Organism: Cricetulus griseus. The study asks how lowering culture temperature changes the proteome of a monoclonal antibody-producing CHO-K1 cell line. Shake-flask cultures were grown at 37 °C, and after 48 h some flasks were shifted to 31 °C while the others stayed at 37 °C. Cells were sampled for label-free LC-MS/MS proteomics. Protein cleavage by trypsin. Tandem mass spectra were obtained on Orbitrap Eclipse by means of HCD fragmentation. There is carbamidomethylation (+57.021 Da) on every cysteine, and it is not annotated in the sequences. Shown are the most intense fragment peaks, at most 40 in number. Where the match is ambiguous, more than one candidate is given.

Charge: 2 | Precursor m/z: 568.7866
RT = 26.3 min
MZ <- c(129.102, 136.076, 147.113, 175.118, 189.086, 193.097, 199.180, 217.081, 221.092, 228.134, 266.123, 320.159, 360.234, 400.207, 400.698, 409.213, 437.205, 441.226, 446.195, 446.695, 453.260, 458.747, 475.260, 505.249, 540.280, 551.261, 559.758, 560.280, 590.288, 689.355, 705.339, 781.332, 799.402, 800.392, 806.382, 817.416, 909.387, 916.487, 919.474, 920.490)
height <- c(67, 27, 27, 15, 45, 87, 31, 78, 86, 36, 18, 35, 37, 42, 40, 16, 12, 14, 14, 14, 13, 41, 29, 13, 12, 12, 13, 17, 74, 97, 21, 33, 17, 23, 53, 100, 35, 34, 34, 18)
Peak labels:
m/z 147.113: y1 +K
m/z 360.234: y3 +GR
m/z 475.260: y4 +D
m/z 590.288: y5 +D
m/z 689.355: y6 +V
m/z 817.416: y7 +Q
m/z 409.213: y7^2+
m/z 916.487: y8 +V
m/z 458.747: y8^2+
m/z 540.280: y9^2+ +Y
m/z 221.092: b2 +GY
m/z 320.159: b3 +V
m/z 129.102: y1-H2O
m/z 799.402: y7-H2O
m/z 800.392: y7-NH3
m/z 400.207: y7-H2O^2+
m/z 400.698: y7-NH3^2+
m/z 193.097: a2
m/z 560.280: p-NH3^2+
m/z 228.134: VQ internal
m/z 136.076: imm. Y
Sequences that fit:
  GYVQVDDGRK [very high]
Precursor mass error: -3.1 ppm
Share of listed intensity explained: 66%
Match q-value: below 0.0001
Measured neutral mass: 1135.559 Da
Residues the ladder does not order: G8-R9